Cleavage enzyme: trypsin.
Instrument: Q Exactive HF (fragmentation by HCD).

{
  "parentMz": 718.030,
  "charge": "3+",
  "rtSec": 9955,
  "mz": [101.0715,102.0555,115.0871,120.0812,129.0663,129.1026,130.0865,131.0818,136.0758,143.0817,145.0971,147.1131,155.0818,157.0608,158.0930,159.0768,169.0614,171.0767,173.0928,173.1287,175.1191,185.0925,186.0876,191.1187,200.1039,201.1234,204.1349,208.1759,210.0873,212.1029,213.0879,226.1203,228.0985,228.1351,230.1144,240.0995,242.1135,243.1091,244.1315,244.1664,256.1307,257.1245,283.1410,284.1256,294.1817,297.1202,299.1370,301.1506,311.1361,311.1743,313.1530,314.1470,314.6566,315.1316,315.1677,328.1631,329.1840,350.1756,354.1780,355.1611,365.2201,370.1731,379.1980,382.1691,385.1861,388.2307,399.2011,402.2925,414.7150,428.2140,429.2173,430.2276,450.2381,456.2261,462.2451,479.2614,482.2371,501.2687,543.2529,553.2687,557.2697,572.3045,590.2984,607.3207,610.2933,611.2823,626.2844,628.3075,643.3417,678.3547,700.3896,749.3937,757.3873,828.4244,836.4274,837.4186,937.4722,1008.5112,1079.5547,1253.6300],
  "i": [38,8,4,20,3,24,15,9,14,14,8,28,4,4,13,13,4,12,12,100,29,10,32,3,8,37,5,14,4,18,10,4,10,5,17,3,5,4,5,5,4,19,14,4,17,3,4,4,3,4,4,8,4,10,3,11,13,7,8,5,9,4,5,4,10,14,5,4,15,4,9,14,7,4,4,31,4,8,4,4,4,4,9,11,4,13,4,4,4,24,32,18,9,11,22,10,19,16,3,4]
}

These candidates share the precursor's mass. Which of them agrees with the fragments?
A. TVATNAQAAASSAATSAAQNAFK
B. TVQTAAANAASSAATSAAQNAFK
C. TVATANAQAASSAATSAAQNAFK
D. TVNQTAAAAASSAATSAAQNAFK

Option B: TVQTAAANAASSAATSAAQNAFK. b and y ions matched: 15 for A, 20 for B, 15 for C and 16 for D.

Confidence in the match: confident
Peaks accounted for: 147.1131 -> y_1, 294.1817 -> y_2, 365.2201 -> y_3, 479.2614 -> y_4, 607.3207 -> y_5, 678.3547 -> y_6, 749.3937 -> y_7, 836.4274 -> y_8, 937.4722 -> y_9, 1008.5112 -> y_10, 1079.5547 -> y_11, 1253.6300 -> y_13, 201.1234 -> b_2, 329.1840 -> b_3, 430.2276 -> b_4, 501.2687 -> b_5, 572.3045 -> b_6, 643.3417 -> b_7, 757.3873 -> b_8, 828.4244 -> b_9, 129.1026 -> y_1-H2O, 130.0865 -> y_1-NH3, 590.2984 -> y_5-NH3, 311.1743 -> b_3-H2O, 173.1287 -> a_2, 115.0871 -> int(AA-CO), 131.0818 -> int(AS-CO), 143.0817 -> int(AA), 145.0971 -> int(TA-CO), 155.0818 -> int(TA-H2O), 158.0930 -> int(AN-CO), 159.0768 -> int(AS), 173.0928 -> int(TA), 186.0876 -> int(AN), 200.1039 -> int(AQ), 212.1029 -> int(QT-H2O), 226.1203 -> int(TAA-H2O), 228.1351 -> int(VQ), 230.1144 -> int(QT), 243.1091 -> int(QN), 244.1315 -> int(TAA), 257.1245 -> int(AAN), 283.1410 -> int(QTA-H2O), 301.1506 -> int(QTA), 314.1470 -> int(AQN), 315.1677 -> int(TAAA), 328.1631 -> int(AAAN), 385.1861 -> int(AAQN), 101.0715 -> Imm-Q, 120.0812 -> Imm-F